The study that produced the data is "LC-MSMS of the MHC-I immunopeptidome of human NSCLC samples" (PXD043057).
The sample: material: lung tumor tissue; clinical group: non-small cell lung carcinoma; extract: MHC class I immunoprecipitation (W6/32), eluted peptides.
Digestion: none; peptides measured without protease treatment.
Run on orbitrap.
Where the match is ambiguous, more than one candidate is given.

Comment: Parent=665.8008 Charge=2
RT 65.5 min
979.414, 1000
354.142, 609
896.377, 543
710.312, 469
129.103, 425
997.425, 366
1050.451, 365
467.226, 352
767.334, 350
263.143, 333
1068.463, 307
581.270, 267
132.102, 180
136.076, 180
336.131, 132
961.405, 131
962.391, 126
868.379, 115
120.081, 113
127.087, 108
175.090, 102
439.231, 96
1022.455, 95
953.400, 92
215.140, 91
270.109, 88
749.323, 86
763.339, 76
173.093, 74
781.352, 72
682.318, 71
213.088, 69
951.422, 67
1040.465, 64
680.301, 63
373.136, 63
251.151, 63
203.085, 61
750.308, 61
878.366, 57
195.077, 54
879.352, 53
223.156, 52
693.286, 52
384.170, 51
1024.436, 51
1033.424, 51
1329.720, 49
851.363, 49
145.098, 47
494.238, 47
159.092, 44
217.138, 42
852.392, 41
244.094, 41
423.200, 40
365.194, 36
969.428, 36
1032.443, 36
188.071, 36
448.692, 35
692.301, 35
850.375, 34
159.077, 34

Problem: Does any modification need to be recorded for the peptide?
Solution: Negative.

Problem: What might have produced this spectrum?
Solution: SEHINEGETAML [99%]

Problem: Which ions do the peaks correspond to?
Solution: y1 132.10 | int(TA-CO) 145.10 | int(TA) 173.09 | int(AM-CO) 175.09 | int(AM) 203.09 | int(HI-CO) 223.16 | int(NE) 244.09 | int(HI) 251.15 | y2 263.14 | b3-H2O 336.13 | b3 354.14 | int(HIN) 365.19 | b7++ 384.17 | a4 439.23 | b8++ 448.69 | b4 467.23 | int(EHIN) 494.24 | b5 581.27 | a6 682.32 | b6-H2O 692.30 | b6-NH3 693.29 | b6 710.31 | b7-H2O 749.32 | b7-NH3 750.31 | b7 767.33 | a8 868.38 | b8-H2O 878.37 | b8-NH3 879.35 | b8 896.38 | a9 969.43 | b9-H2O 979.41 | b9 997.43 | a10 1040.47 | b10-H2O 1050.45 | b10 1068.46

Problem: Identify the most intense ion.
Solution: m/z 979.414 is b9-H2O: the first 9 residues (SEHINEGET), charge 1+ after loss of water.

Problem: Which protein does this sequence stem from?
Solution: Basigin (BSG, P35613), residues 229 to 240.

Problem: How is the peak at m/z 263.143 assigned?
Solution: m/z 263.143 represents y2, namely the last 2 residues (ML), charge 1+.

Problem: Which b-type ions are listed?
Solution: b3, b4, b5, b6, b7, b8, b9 and b10.